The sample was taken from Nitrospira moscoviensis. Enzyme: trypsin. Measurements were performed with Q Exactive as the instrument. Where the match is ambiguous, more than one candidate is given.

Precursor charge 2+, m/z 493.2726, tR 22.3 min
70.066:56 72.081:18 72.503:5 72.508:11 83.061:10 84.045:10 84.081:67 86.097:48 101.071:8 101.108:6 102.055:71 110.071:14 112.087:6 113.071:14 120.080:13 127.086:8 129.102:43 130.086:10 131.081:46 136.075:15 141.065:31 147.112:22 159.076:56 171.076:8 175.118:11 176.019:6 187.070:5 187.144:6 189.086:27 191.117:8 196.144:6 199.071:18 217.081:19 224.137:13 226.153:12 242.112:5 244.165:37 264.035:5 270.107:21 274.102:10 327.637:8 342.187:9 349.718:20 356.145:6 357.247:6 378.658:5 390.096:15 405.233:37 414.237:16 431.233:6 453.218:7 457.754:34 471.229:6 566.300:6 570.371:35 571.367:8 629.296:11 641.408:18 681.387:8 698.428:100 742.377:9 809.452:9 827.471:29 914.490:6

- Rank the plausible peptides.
  ASEGAGRLPK (prob. 99%)

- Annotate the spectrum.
  147.112 y1; 244.165 y2; 357.247 y3; 570.371 y5; 641.408 y6; 698.428 y7; 349.718 y7++; 827.471 y8; 414.237 y8++; 914.490 y9; 457.754 y9++; 159.076 b2; 629.296 b7; 742.377 b8; 129.102 y1-H2O; 130.086 y1-NH3; 226.153 y2-H2O; 809.452 y8-H2O; 405.233 y8-H2O++; 141.065 b2-H2O; 270.107 b3-H2O; 131.081 a2; 187.070 int EG; 189.086 int SE-CO; 199.071 int SE-H2O; 217.081 int SE; 274.102 int SEG; 342.187 int GAGR; 70.066 imm. P; 84.045 imm. E-H2O; 84.081 imm. K-NH3; 86.097 imm. L/I; 101.108 imm. K; 102.055 imm. E; 112.087 imm. R-NH3

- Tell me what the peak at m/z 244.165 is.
  You are looking at y2 at m/z 244.165, which corresponds to the last 2 residues (PK), charge 1+.